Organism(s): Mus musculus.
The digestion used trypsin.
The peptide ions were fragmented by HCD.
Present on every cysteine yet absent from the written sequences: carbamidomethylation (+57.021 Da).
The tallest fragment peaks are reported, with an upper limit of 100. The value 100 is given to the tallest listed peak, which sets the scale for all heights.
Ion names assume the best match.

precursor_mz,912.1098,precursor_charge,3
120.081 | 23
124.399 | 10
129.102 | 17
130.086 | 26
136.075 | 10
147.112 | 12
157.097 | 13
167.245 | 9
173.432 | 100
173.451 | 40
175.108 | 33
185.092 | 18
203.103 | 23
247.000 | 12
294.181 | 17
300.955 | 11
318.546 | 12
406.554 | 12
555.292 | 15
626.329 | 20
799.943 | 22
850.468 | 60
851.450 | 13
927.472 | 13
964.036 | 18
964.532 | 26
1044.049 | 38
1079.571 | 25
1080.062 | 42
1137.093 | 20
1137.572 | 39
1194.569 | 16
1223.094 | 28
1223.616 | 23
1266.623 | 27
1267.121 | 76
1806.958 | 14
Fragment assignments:
m/z 147.112: y1 +K
m/z 294.181: y2 +F
m/z 555.292: y4 +NF
m/z 626.329: y5 +A
m/z 799.943: y14(2+)
m/z 850.468: y15(2+) +T
m/z 964.036: y17(2+) +NL
m/z 1044.049: y18(2+) +C
m/z 1079.571: y19(2+) +A
m/z 1137.093: y20(2+) +D
m/z 1194.569: y21(2+) +D
m/z 1223.094: y22(2+) +G
m/z 1266.623: y23(2+) +S
m/z 203.103: b2 +TT
m/z 129.102: y1-H2O
m/z 130.086: y1-NH3
m/z 185.092: b2-H2O
m/z 175.108: a2
m/z 120.081: imm F
m/z 964.532: y17(2+) M+1
m/z 1267.121: y23(2+) M+1
Proposed sequence: TTSGDDACNLTSFRPATLTVANFFK (99%)
Modified residues: only the fixed ones; Calculated mass: 2733.3068 Da; Bond coverage: 13 of 24; Source protein: Dedicator of cytokinesis protein 7 (Dock7, Q8R1A4); Taxon: Mus musculus; Residues whose order the peaks leave open: N9-L10, S12-V20, N22-F23